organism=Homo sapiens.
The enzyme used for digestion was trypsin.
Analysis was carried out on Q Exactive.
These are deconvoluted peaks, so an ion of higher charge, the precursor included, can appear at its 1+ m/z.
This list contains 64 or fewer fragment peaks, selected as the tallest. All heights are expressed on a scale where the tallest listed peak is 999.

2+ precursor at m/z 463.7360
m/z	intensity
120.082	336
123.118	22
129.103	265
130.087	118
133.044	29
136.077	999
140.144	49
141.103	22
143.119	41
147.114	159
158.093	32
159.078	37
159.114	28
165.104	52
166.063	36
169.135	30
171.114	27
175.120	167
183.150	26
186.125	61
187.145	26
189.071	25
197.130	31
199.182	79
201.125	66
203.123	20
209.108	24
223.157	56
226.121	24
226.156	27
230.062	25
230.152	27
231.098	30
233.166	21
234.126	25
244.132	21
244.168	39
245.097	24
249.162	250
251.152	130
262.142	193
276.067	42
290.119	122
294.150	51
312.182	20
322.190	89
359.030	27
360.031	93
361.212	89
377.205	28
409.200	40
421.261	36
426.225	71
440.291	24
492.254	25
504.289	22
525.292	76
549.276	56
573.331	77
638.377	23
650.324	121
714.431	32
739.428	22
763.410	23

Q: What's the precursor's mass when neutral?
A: The value is 925.457 Da, the product of (m/z − 1.00728) and 2.

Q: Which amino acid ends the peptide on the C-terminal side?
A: The residue is lysine (K).

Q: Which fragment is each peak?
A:
m/z 147.114: y1
m/z 262.142: y2
m/z 361.212: y3
m/z 492.254: y4
m/z 549.276: y5
m/z 650.324: y6
m/z 763.410: y7
m/z 129.103: y1-H2O
m/z 130.087: y1-NH3
m/z 244.132: y2-H2O
m/z 249.162: a2
m/z 159.078: internal TG
m/z 189.071: internal GM
m/z 290.119: internal TGM
m/z 136.077: immonium Y

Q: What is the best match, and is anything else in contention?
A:
  YLTGMVDK 0.99

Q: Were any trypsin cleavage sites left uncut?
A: None were missed.

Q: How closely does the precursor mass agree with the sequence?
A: m/z calculated: 463.7362. Resulting error: -0.5 ppm.

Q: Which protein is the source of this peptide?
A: Eukaryotic peptide chain release factor GTP-binding subunit ERF3A (GSPT1, P15170), residues 96 to 103.